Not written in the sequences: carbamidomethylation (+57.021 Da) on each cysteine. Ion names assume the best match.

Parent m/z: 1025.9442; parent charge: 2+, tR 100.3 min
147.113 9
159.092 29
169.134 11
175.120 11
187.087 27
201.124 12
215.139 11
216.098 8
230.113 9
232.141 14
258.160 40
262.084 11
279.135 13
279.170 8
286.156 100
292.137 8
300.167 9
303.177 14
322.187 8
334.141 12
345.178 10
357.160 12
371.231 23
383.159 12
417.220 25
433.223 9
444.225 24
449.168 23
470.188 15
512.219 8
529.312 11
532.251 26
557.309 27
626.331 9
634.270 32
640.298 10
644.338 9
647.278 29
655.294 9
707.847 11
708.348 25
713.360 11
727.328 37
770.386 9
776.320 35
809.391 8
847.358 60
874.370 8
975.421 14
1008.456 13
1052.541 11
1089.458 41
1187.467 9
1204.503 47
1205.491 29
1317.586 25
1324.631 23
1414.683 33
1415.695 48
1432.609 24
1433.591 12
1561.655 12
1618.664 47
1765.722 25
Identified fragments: y1 at 175.120, y2 at 232.141, y3 at 303.177, y4 at 417.220, y5 at 532.251, y6 at 647.278, y7 at 776.320, y8 at 847.358, y9 at 975.421, y10 at 1089.458, y11 at 1204.503, y12 at 1317.586, y13 at 1432.609, y14 at 1561.655, y15 at 1618.664, y16 at 1765.722, b2 at 286.156, b3 at 433.223, y11-NH3 at 1187.467, y16-H2O²⁺ at 874.370, a2 at 258.160, internal-FGE at 334.141, internal-FGED at 449.168, imm. W at 159.092
Putative IDs:
- VWFGEDLDNQAEDDNAGR 0.99
Formula: C86H123N25O34 | Monoisotopic mass: 2049.8664 Da | Explained intensity: 52% | Bonds covered: 16 of 17 | Source protein: ILEI/PANDER domain-containing protein (NEMVEDRAFT_v1g198494, A7RKN2) | Measured neutral mass: 2049.874 Da | Order not shown by the fragments: V1-W2

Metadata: Organism(s): Nematostella vectensis. Sample conditions: material: whole polyps (3 females pooled); strain: North Carolina population; treatment: control (20 °C, normal conditions). The protein sample was treated with trypsin for digestion. Fragmentation: HCD; instrument: Q Exactive.